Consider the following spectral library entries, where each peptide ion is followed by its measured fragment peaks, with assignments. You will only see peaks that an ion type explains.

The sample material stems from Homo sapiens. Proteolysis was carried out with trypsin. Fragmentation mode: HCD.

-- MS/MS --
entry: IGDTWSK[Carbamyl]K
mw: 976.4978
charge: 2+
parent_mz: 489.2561
mass;Rel. Int.;ion
74.061;246;imm. T
84.081;482;imm. K-17
86.097;10000;imm. L/I
129.102;973;y1-18
130.086;240;y1-17
143.118;533;a2
147.113;455;y1
159.092;144;imm. W
171.113;1213;b2
217.082;169;internal DT
286.139;513;b3
318.214;184;y2
405.246;554;y3
480.742;211;precursor-17^2+
591.325;560;y4
675.345;175;y5-17
692.373;573;y5
790.372;313;y6-17
807.400;578;y6
846.408;183;y7-18
847.395;1102;y7-17
864.420;1930;y7
Conf.: 0.90

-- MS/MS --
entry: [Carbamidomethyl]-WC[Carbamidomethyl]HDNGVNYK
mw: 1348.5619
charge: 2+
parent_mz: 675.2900
mass;Rel. Int.;ion
110.071;1454;imm. H
129.102;3175;y1-18
130.086;1628;y1-17
136.076;4226;imm. Y
147.113;3696;y1
216.113;10000;a1
292.164;345;y2-18
310.176;3271;y2
376.143;2513;a2
404.138;2122;b2
407.193;1057;y3-17
424.219;2779;y3
473.722;1249;y8^2+
520.704;620;b8^2+
553.739;2509;y9^2+
580.308;1293;y5
656.220;1106;b4
666.776;1682;precursor-17^2+
694.350;2082;y6
770.264;556;b5
809.377;2871;y7
827.281;889;b6
898.357;344;a7
926.359;1702;b7
928.415;650;y8-18
929.405;843;y8-17
946.438;7920;y8
1040.402;2039;b8
1089.431;680;y9-17
1106.470;3152;y9
1203.449;336;b9
Conf.: 0.85